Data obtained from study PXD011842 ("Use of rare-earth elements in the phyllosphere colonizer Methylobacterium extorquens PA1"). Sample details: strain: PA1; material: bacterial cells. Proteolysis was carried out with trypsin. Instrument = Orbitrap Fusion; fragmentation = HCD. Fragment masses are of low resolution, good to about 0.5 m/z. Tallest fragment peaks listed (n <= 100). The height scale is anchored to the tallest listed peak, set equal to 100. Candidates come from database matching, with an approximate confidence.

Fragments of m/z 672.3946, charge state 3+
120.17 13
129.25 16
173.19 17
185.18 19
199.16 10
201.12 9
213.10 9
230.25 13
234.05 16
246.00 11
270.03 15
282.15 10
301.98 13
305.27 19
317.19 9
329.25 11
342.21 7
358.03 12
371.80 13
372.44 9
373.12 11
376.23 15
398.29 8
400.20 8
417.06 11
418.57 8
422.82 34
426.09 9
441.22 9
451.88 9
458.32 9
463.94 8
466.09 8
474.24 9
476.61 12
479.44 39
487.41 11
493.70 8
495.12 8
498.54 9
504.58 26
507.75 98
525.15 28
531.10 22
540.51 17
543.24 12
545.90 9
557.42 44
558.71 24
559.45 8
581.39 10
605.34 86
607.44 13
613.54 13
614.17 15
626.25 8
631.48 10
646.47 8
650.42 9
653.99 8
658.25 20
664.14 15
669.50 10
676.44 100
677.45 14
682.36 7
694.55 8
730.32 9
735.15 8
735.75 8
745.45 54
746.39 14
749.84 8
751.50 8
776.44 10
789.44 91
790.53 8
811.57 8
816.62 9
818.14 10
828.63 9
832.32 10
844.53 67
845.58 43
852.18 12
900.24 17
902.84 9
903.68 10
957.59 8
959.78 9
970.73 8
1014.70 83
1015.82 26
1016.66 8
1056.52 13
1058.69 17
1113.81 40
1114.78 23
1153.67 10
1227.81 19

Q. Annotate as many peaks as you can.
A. 305.27 = y3; 376.23 = y4; 605.34 = y6; 676.44 = y7; 789.44 = y8; 451.88 = y9++; 1058.69 = y11; 631.48 = b5; 745.45 = b6; 844.53 = b7; 422.82 = b7++; 957.59 = b8; 479.44 = b8++; 1014.70 = b9; 507.75 = b9++; 1113.81 = b10; 557.42 = b10++; 614.17 = b11++; 811.57 = b15-H2O++; 129.25 = a1 or y1-H2O; 120.17 = imm F; 677.45 = y7 M+1; 746.39 = b6 M+1; 790.53 = y8 M+1; 845.58 = b7 M+1; 1015.82 = b9 M+1; 1114.78 = b10 M+1

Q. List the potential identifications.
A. RIFDVNVLGVLLATQAASK (0.99)

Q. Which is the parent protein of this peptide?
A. Oxidoreductase (BK022_03500, A0A1S1P479), residues 110 to 128; the same sequence is also encoded elsewhere (other genes: 2).